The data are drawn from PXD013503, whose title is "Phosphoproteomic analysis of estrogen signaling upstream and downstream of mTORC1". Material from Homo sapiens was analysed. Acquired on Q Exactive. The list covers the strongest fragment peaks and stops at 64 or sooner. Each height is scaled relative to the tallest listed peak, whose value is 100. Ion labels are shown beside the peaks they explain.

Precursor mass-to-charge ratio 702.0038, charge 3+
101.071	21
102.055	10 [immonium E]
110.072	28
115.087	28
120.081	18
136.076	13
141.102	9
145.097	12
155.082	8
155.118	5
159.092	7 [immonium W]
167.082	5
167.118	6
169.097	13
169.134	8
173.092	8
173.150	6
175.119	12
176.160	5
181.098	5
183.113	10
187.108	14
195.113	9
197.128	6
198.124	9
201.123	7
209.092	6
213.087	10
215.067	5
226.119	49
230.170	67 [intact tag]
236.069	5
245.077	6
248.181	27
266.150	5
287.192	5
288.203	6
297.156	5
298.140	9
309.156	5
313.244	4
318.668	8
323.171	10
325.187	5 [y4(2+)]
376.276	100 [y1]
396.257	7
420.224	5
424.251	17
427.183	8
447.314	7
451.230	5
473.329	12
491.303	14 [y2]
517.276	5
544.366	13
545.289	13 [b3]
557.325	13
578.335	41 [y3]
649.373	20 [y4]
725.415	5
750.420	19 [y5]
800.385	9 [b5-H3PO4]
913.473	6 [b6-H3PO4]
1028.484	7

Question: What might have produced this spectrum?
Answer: (tmt)-SNNWS(ph)LEDVTASDK(tmt)
Confidence in the match: confident

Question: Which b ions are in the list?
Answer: b3.

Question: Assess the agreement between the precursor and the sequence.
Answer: Compared with the calculated m/z (702.0049), the error amounts to -1.5 ppm.